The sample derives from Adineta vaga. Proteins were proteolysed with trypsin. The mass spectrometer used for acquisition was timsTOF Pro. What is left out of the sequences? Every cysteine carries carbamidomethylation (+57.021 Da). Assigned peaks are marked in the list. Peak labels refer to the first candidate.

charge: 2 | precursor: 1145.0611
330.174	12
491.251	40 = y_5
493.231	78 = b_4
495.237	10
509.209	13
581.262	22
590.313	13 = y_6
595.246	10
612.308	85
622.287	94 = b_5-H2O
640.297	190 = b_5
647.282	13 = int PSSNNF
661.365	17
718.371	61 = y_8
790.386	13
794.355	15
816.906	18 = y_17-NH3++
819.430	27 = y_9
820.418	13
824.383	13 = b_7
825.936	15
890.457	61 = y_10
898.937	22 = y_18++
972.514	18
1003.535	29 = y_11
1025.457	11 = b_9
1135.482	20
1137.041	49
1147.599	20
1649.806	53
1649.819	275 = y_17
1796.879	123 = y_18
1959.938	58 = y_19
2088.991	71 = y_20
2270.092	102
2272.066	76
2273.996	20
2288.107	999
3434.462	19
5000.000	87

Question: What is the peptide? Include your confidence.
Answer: {"SIEYFPSSNNFLATGAVDGTAK": "99%"}

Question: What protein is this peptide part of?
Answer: Katanin p80 subunit C-terminal domain-containing protein (XAT740_LOCUS37840, A0A815QUZ2, Adineta ricciae), residues 108 to 129 (other genes whose proteins hold it: 2).

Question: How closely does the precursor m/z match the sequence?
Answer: Expected m/z 1145.0553; deviation +5.0 ppm.